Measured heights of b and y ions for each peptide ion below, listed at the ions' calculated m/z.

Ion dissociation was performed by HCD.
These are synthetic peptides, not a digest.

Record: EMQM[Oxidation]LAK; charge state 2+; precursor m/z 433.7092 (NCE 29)
147.113	100	y1
218.150	81	y2
331.234	52	y3
369.188	9	y6++
478.269	29	y4
606.328	28	y5
737.368	11	y6

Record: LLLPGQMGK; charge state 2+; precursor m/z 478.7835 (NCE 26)
227.175	82	b2
309.157	21	y6++
340.259	10	b3
365.699	17	y7++
520.255	5	y5
617.308	100	y6
730.392	48	y7

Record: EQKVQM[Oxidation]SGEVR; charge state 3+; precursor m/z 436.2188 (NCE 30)
175.119	27	y1
230.629	1	y4++
258.108	1	b2
274.145	2	y5++
274.187	46	y2
347.663	4	y6++
403.230	37	y3
460.251	91	y4
485.272	5	b4
525.274	26	y9++
547.283	100	y5
589.303	2	y10++
613.330	1	b5
694.319	18	y6
822.377	5	y7
921.446	4	y8